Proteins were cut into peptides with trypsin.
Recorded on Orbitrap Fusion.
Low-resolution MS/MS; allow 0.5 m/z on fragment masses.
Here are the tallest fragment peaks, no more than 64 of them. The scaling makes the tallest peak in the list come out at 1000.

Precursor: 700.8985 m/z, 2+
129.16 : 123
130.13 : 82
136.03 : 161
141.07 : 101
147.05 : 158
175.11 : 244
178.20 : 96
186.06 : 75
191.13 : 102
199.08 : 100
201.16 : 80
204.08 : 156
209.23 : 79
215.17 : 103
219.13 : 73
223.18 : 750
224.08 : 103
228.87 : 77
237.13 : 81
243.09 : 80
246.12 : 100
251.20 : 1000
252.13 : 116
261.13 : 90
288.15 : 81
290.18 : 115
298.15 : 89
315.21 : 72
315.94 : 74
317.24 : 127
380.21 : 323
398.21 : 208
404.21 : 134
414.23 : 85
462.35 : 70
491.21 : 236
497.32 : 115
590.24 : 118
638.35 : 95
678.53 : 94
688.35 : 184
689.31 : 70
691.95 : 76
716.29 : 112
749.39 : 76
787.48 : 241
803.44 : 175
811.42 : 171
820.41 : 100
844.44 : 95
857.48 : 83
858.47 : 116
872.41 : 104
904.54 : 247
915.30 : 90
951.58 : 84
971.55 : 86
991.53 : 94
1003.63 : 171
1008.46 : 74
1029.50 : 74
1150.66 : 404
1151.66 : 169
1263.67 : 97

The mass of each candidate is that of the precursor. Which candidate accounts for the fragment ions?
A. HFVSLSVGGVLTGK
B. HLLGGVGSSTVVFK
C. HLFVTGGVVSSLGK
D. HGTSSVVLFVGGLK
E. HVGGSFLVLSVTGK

C, i.e. HLFVTGGVVSSLGK. Matched ions (b and y): 5 for A, 8 for B, 16 for C, 3 for D and 6 for E.

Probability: 99%
Ions assigned: 129.16 = y1-H2O; 147.05 = y1; 186.06 = y2-H2O; 204.08 = y2; 223.18 = a2; 251.20 = b2; 317.24 = y3; 380.21 = b3-H2O; 398.21 = b3; 404.21 = y4; 491.21 = y5; 497.32 = b4; 590.24 = y6; 691.95 = precursor-H2O++; 803.44 = y9; 811.42 = b8; 904.54 = y10; 1003.63 = y11; 1150.66 = y12; 1151.66 = y12 isotope; 1263.67 = y13